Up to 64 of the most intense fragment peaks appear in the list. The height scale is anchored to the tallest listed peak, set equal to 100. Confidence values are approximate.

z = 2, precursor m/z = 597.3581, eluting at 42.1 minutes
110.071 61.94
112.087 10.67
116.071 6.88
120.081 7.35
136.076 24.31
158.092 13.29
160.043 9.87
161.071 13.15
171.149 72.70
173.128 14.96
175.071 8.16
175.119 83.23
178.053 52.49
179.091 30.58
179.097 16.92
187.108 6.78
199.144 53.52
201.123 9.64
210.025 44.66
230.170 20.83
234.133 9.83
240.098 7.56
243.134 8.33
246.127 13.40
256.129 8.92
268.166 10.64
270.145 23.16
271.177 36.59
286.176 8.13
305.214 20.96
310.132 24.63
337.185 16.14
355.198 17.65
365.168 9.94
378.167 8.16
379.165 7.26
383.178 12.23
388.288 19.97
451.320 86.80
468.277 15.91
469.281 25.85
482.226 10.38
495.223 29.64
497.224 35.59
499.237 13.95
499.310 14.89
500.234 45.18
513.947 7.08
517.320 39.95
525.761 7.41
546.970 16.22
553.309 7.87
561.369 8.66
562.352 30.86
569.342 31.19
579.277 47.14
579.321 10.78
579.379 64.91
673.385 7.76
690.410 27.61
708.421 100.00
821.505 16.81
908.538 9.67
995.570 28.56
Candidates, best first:
- VVSSIEQK(+304.21) - 99%
PTMs: a TMTpro tag on K8
Mass error: +2.4 ppm
Precursor neutral mass: 1192.702 Da
Assigned peaks:
110.071 61.94 [?]
112.087 10.67 [?]
116.071 6.88 [?]
120.081 7.35 [?]
136.076 24.31 [?]
158.092 13.29 [?]
160.043 9.87 [?]
161.071 13.15 [?]
171.149 72.70 [a2]
173.128 14.96 [?]
175.071 8.16 [?]
175.119 83.23 [?]
178.053 52.49 [?]
179.091 30.58 [?]
179.097 16.92 [?]
187.108 6.78 [?]
199.144 53.52 [b2]
201.123 9.64 [?]
210.025 44.66 [?]
230.170 20.83 [?]
234.133 9.83 [?]
240.098 7.56 [?]
243.134 8.33 [?]
246.127 13.40 [?]
256.129 8.92 [?]
268.166 10.64 [b3-H2O]
270.145 23.16 [?]
271.177 36.59 [?]
286.176 8.13 [b3]
305.214 20.96 [tag ion]
310.132 24.63 [?]
337.185 16.14 [?]
355.198 17.65 [b4-H2O]
365.168 9.94 [?]
378.167 8.16 [?]
379.165 7.26 [?]
383.178 12.23 [?]
388.288 19.97 [?]
451.320 86.80 [y1]
468.277 15.91 [b5-H2O]
469.281 25.85 [?]
482.226 10.38 [?]
495.223 29.64 [?]
497.224 35.59 [?]
499.237 13.95 [?]
499.310 14.89 [?]
500.234 45.18 [?]
513.947 7.08 [?]
517.320 39.95 [?]
525.761 7.41 [?]
546.970 16.22 [?]
553.309 7.87 [?]
561.369 8.66 [y2-H2O]
562.352 30.86 [y2-NH3]
569.342 31.19 [?]
579.277 47.14 [?]
579.321 10.78 [?]
579.379 64.91 [y2]
673.385 7.76 [?]
690.410 27.61 [y3-H2O]
708.421 100.00 [y3]
821.505 16.81 [y4]
908.538 9.67 [y5]
995.570 28.56 [y6]

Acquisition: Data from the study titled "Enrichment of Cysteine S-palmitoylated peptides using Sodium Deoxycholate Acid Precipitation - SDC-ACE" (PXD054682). The study's record names Acyrthosiphon pisum and Mus musculus. Conditions of this sample: material: tissue membrane protein fraction (pooled TMT mix of six tissues); tmt channels: kidney, heart, brain, liver, brown adipose tissue, white adipose tissue (2 replicates each), tissue mixture; extract: SDC-ACE enriched de-palmitoylated peptides; method: TMTpro labelling, high pH RP fractionation, Orbitrap Exploris 480, HCD; fraction: high pH fraction 04. The proteins had been digested by trypsin. Ions fragmented via HCD.